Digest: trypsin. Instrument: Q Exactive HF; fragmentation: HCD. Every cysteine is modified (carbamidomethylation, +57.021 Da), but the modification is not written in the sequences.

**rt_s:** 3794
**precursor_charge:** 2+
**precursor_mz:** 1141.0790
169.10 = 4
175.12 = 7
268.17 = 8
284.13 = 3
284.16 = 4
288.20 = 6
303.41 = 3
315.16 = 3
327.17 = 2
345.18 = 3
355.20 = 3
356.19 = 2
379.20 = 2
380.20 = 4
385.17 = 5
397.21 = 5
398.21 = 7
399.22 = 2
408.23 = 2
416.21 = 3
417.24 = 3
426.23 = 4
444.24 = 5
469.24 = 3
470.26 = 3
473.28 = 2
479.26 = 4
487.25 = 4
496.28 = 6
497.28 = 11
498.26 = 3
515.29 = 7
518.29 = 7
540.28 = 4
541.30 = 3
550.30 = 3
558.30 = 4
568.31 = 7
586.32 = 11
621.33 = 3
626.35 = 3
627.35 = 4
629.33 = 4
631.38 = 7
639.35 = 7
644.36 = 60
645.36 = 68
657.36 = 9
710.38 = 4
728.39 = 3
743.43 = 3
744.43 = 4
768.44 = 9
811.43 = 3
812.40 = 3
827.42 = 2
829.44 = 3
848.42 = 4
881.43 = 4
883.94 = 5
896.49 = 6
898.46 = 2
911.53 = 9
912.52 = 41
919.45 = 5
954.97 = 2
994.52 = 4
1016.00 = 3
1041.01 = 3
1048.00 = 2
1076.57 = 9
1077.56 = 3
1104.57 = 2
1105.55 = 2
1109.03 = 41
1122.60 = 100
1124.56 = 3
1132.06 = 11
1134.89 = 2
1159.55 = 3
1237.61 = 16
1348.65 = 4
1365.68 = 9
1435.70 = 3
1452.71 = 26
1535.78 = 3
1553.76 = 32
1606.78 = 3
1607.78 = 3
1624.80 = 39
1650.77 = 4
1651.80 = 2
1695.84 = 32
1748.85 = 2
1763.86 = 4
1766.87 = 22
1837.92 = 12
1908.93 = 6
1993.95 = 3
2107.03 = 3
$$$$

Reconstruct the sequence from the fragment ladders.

At charge 2+, a precursor m/z of 1141.0790 gives a neutral mass of 2280.143 Da.

The y-ion series, read from the C-terminus, with a start of 19.018 (water plus a proton):
y1 175.12: +156.10 = R
y2 288.20: +113.08 = L/I
y3 417.24: +129.04 = E
y4 518.29: +101.05 = T
y5 631.38: +113.09 = L/I
y6 768.44: +137.06 = H
y7 896.49: +128.05 = Q
y9 1122.60: +226.11 = perhaps E + P (order unknown)
y10 1237.61: +115.01 = D
y11 1365.68: +128.07 = Q
y12 1452.71: +87.03 = S
y13 1553.76: +101.05 = T
y14 1624.80: +71.04 = A
y15 1695.84: +71.04 = A
y16 1766.87: +71.03 = A
y17 1837.92: +71.05 = A
Mass difference, last y ion to MH+: 443.23 = an unresolved gap

Reading from the N-terminal end, the b series starts at a proton (1.007):
b(n) 444.24: +443.23 = an unresolved gap
b(n) 515.29: +71.05 = A
b(n) 586.32: +71.03 = A
b(n) 657.36: +71.04 = A
b(n) 728.39: +71.03 = A
b(n) 829.44: +101.05 = T
b(n) 1159.55: +330.11 = an unresolved gap
b(n) 1650.77: +491.22 = an unresolved gap
b(n) 1763.86: +113.09 = L/I
b(n) 1993.95: +230.09 = perhaps E + T, or M + V (order unknown)
b(n) 2107.03: +113.08 = L/I
What remains between the final b ion and the whole peptide (MH+, less water)? 156.11 = R

Partial sequence: {443.23}AAAATSQD{226.11}QHLTELR. Leu and Ile weigh the same, so both are written L.

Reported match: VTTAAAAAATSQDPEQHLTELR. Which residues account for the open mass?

VTTAA weighs 443.238, for the gap of 443.23.
PE weighs 226.095, for the gap of 226.11.
Whole peptide: calculated 2280.135 Da, measured 2280.143.

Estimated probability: 0.99
Fragment ions:
1122.60  y9
1624.80  y14
1695.84  y15
1553.76  y13
1452.71  y12
1766.87  y16
1237.61  y10
1837.92  y17
1132.06  parent-H2O^2
497.28  b6-H2O
586.32  b7
657.36  b8
768.44  y6
1365.68  y11
639.35  b8-H2O
518.29  y4
568.31  b7-H2O
631.38  y5
515.29  b6
175.12  y1
288.20  y2
896.49  y7
1908.93  y18
444.24  b5
919.45  y17^2
883.94  y16^2
1650.77  b17
426.23  b5-H2O
710.38  b9-H2O
848.42  y15^2
284.16  b3-H2O
1763.86  b18
1348.65  y11-NH3
1159.55  b13
728.39  b9
417.24  y3
811.43  b10-H2O
355.20  b4-H2O
315.16  internal TAAA
1607.78  y14-NH3
1041.01  y20^2
1435.70  y12-NH3
345.18  internal TTAA
829.44  b10
1993.95  b20
2107.03  b21
1606.78  y14-H2O
898.46  b11-H2O
954.97  y18^2
1105.55  y9-NH3
1748.85  y16-H2O
1104.57  y9-H2O